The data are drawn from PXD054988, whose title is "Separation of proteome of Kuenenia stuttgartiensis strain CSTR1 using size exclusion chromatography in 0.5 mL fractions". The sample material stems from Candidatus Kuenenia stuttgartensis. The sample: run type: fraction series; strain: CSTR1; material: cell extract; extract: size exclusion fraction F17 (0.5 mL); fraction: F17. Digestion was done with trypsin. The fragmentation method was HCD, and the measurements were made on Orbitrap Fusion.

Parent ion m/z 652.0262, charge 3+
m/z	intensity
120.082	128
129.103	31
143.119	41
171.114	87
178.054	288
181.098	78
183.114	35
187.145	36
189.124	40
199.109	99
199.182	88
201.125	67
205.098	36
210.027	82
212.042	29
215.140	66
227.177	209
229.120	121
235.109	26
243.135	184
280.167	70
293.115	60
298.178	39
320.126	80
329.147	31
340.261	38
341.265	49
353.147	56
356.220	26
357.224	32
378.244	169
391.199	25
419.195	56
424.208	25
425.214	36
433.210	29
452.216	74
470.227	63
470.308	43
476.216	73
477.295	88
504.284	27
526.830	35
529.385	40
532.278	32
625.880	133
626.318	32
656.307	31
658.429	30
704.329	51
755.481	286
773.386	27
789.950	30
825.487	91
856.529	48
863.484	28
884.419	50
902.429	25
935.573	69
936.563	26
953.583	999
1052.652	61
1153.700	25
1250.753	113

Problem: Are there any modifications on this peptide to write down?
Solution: No, nothing to report.

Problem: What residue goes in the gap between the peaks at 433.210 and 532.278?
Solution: Measured gap 99.068 versus residue mass 99.068: a match to valine (V).

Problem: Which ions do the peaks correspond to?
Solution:
mz,ion
120.082,imm(F)
129.103,y1-H2O
171.114,int PT-CO
181.098,int PT-H2O
199.109,int PT
199.182,int II-CO
201.125,a2
205.098,int FG
215.140,int EI-CO
227.177,int II
229.120,b2
243.135,int EI
280.167,int PTV-H2O
298.178,int PTV
320.126,int DFG
329.147,int GVGD
356.220,int EII
378.244,y6++
419.195,int DFGV
433.210,b4
477.295,y8++
504.284,a5
526.830,y9++
529.385,y4
532.278,b5
625.880,y11++
658.429,y5
704.329,b7
755.481,y6
789.950,y15++
856.529,y7
863.484,y16++
884.419,b9-H2O
902.429,b9
935.573,y8-H2O
936.563,y8-NH3
953.583,y8
1052.652,y9
1153.700,y10
1250.753,y11

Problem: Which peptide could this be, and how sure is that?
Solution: IDFGVGDPTVPTPEIIRK
How sure: 99%

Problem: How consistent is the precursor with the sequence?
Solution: The expected m/z is 652.0263, making the error -0.2 ppm.

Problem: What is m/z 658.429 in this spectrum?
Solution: The peak at m/z 658.429 is the ion y5, which here means the last 5 residues (EIIRK), charge 1+.